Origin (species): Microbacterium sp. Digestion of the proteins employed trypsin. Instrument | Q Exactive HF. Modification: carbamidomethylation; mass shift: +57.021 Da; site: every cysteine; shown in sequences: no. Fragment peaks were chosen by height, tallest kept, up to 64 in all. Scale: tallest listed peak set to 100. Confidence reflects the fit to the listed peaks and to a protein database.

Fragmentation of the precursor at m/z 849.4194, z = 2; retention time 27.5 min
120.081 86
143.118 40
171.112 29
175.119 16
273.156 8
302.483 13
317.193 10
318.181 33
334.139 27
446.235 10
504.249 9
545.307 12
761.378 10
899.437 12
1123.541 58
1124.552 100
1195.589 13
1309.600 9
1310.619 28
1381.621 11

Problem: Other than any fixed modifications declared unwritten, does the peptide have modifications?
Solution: None.

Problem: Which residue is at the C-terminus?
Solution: It is arginine (R).

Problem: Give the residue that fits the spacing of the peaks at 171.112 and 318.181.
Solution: Observed 147.069, residue mass 147.068, matched to phenylalanine (F).

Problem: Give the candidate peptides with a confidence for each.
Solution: AVFADAPQHTDVEAAR, probability 0.99

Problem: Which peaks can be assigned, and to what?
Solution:
175.119  y_1+
317.193  y_3+
446.235  y_4+
545.307  y_5+
761.378  y_7+
1123.541  y_10+
1309.600  y_12+
171.112  b_2+
318.181  b_3+
504.249  b_5+
1381.621  b_13+
143.118  a_2+
334.139  internal FAD
120.081  imm F

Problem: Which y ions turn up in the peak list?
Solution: y1, y3, y4, y5, y7, y10 and y12.

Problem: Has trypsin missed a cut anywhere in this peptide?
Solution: No missed sites.